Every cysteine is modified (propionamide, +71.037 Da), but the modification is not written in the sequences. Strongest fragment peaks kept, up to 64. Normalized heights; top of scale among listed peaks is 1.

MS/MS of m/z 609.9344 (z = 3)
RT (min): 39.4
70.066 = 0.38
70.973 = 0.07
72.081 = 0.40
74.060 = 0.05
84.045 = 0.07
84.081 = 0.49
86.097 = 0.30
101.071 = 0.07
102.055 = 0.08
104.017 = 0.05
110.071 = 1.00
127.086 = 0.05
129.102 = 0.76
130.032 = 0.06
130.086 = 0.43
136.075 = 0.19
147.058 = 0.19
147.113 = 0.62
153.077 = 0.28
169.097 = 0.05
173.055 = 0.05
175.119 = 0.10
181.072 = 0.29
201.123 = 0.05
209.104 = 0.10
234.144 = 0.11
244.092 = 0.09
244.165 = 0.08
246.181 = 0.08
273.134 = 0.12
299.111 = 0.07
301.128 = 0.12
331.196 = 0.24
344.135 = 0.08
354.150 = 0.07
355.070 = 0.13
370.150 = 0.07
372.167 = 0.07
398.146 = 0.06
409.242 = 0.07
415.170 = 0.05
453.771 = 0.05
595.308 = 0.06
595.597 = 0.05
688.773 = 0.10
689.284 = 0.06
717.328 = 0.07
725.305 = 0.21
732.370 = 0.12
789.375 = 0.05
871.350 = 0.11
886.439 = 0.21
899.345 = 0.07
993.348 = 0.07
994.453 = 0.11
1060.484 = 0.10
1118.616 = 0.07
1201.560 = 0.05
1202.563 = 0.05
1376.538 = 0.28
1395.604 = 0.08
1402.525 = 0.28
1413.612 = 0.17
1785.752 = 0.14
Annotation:
y1	147.11
y1^2+	74.06
y2	246.18
y3	409.24
y5	595.31
y6	732.37
y8	886.44
y9	1060.48
y12	1413.61
b1	181.07
b2	344.14
b3	415.17
y1-H2O	129.10
y1-NH3	130.09
y12-H2O	1395.60
a1	153.08
int AH	209.10
int YAH	372.17
Imm-P	70.07
Imm-V	72.08
Imm-K-NH3	84.08
Imm-H	110.07
Imm-Y	136.08
Proposed sequence: [+43.0058]-HYAHTDCPGHADYVK
Probability: 85%
Molecular formula: C79H110N24O25S
Calculated monoisotopic mass: 1826.7795 Da
Error: +1.0 ppm
Protein: Elongation factor Tu, mitochondrial (TUFM, P49411)
Residues the ladder does not order: H4-D6, P8-G9, A11-D12

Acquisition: Taxon: Homo sapiens. Sample conditions: strain: SH-SY5Y; material: cell lysate tryptic digest (pooled, untreated cells); treatment: none (unconverted control digest); dose: none. Enzyme used for proteolysis: trypsin. MS used: Q Exactive.